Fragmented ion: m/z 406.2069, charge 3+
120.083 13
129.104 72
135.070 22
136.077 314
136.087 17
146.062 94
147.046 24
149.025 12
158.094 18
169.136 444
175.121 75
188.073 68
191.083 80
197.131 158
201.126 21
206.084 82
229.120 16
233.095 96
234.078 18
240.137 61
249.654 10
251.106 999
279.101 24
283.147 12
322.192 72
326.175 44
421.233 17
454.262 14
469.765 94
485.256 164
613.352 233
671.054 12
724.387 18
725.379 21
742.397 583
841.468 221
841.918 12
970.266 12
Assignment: DYPVEKYFR
Estimated confidence: firm, 99%
PTMs: none
Chemical formula: C58H81N13O16
Monoisotopic mass: 1215.5924 Da
Precursor mass error: +5.3 ppm
Cleavages seen: 7 of 8
From protein: Short/branched chain specific acyl-CoA dehydrogenase, mitochondrial (ACADSB, P45954)
Observed mass: 1215.599 Da
Stretches of unproven order: D1-Y2
Assigned peaks:
ion	m/z
imm. F	120.08
imm. Y	136.08
y1-17	158.09
internal PV-28	169.14
y1	175.12
internal PV	197.13
internal VE-28	201.13
internal VE	229.12
a2	251.11
b2	279.10
y2	322.19
internal PVE	326.18
y6^2	421.23
y7^2	469.77
y3	485.26
y4	613.35
y5-18	724.39
y5-17	725.38
y5	742.40
y6	841.47

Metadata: Sampled organism(s): Homo sapiens. The proteins underwent trypsin digestion. Precursors were fragmented using HCD.